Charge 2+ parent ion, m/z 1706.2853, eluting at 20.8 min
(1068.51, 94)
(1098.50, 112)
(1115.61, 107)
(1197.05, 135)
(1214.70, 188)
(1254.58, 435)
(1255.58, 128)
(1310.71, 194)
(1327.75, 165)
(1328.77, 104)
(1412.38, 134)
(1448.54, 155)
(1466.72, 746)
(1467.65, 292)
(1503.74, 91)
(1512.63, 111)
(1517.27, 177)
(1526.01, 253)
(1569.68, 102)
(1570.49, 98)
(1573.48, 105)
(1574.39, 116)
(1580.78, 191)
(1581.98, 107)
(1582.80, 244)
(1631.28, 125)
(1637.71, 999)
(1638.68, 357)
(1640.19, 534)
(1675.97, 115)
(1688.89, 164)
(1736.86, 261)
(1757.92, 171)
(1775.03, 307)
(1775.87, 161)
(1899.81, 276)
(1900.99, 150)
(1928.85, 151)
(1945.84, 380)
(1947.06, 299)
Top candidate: C[Carbamidomethyl]ISEVQANNVVLGQYVGNPDGEGEATKGYLDD
Conf.: 0.99
PTMs: carbamidomethylation on C1 | Chemical formula: C144H223N39O55S | Calculated monoisotopic mass: 3410.5572 Da | Error: -0.4 ppm | Intensity explained: 73% | Source protein: Glucose-6-phosphate 1-dehydrogenase (G6PD, P11413)
Interpreted peaks:
y10+ 1068.51
y12+ 1254.58
y14+ 1466.72
y15+ 1580.78
y16+ 1637.71
y17+ 1736.86
y18+ 1899.81
y27++ 1412.38
b10+ 1115.61
b11+ 1214.70
b12+ 1327.75
b15+ 1675.97
b16+ 1775.03
b18+ 1945.84
b31++ 1640.19
b10-NH3+ 1098.50
b12-NH3+ 1310.71
b16-NH3+ 1757.92
y12+ iso1 1255.58
b12+ iso1 1328.77
y14+ iso1 1467.65
y16+ iso1 1638.68
b16+ iso1 1775.87
y18+ iso1 1900.99

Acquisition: Sample from Homo sapiens. Recorded for this sample: strain: HEK293T; material: Flag-immunopurified G6PD from cells; genotype: G6PD site-specific acetyl-lysine K408; extract: in-gel trypsin digest of G6PD band. Protease used: trypsin. Fragmentation: CID; instrument: LTQ Orbitrap. Expect fragment mass errors of up to 0.5 m/z.